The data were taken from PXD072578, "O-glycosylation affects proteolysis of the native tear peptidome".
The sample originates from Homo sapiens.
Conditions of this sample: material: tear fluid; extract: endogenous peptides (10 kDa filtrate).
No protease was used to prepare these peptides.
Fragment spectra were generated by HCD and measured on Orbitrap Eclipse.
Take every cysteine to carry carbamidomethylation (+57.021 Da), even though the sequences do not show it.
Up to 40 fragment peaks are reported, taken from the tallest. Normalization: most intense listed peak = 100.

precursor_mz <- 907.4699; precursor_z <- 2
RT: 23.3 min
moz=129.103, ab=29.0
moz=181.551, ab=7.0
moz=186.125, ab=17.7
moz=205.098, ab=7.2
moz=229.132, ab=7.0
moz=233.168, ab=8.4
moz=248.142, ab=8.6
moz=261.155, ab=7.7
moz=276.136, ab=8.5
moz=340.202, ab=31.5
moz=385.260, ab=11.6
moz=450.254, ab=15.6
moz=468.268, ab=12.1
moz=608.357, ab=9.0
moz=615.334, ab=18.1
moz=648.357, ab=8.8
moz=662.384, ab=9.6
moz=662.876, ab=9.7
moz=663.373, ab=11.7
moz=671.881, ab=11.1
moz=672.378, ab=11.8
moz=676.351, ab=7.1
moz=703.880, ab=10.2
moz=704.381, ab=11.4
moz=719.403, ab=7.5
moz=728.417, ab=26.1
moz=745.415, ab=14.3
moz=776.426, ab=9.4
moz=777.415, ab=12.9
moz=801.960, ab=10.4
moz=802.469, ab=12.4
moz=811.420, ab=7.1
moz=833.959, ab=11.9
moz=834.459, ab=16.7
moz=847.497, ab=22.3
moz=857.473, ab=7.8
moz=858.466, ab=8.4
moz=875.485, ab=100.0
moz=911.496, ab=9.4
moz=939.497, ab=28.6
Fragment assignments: 385.26 [b4]; 662.38 [b7-CH4SO]; 703.88 [b15^2]; 704.38 [b15^2 isotope]; 719.40 [b8-CH4SO]; 776.43 [b9-CH4SO]; 777.42 [b16^2]; 833.96 [b17^2]; 834.46 [b17^2 isotope]; 875.49 [precursor-CH4SO^2]; 911.50 [a10]; 939.50 [b10]
Interpretation: KAGKGM(ox)HGGVPGGKQFIE [probable, 90%]
Modifications: oxidation on M6 | Chemical formula: C79H128N24O23S | Calculated monoisotopic mass: 1812.9305 Da | Bond coverage: 5 of 17 | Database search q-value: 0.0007 | Organism: Homo sapiens